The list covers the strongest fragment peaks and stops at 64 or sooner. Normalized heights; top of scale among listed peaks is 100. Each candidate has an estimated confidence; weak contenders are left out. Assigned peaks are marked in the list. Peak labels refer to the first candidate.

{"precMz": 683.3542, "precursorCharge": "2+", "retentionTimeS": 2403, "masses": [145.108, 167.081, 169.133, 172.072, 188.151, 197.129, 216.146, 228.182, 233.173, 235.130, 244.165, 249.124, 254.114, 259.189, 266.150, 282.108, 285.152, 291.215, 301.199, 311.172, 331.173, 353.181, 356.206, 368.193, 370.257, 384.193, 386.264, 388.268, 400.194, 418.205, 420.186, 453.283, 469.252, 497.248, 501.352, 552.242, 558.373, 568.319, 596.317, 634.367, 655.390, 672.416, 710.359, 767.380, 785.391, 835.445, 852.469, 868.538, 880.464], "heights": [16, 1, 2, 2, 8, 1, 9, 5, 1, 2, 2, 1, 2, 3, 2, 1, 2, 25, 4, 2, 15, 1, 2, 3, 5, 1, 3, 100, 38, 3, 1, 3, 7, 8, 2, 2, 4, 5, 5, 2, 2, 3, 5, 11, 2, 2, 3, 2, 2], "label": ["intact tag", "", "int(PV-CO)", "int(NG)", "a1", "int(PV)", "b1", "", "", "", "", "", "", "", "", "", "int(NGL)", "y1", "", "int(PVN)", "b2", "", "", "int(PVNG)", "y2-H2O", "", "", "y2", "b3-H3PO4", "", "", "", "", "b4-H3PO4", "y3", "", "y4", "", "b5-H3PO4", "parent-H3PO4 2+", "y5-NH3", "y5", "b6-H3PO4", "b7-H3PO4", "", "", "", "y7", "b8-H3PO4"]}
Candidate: (itraq4)-ADS(ph)PVNGLPK(itraq4)
Conf.: 0.99
PTMs: an iTRAQ 4-plex tag on the N-terminus, phosphorylation on S3 and an iTRAQ 4-plex tag on K10
Calculated mass: 1364.6945 Da
Intensity explained: 83%
Cleavages seen: 8 of 9
From protein: Cyclin-L2 (CCNL2, Q96S94)
Precursor neutral mass: 1364.694 Da

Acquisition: Taxonomy: Homo sapiens. Conditions of this sample: strain: HCT116; material: cells; extract: IMAC phosphopeptide enrichment; itraq mix: metastatic clone (116, 117) and non-metastatic parent clone (114, 115). Protein cleavage by trypsin. Spectrometer: LTQ Orbitrap Velos.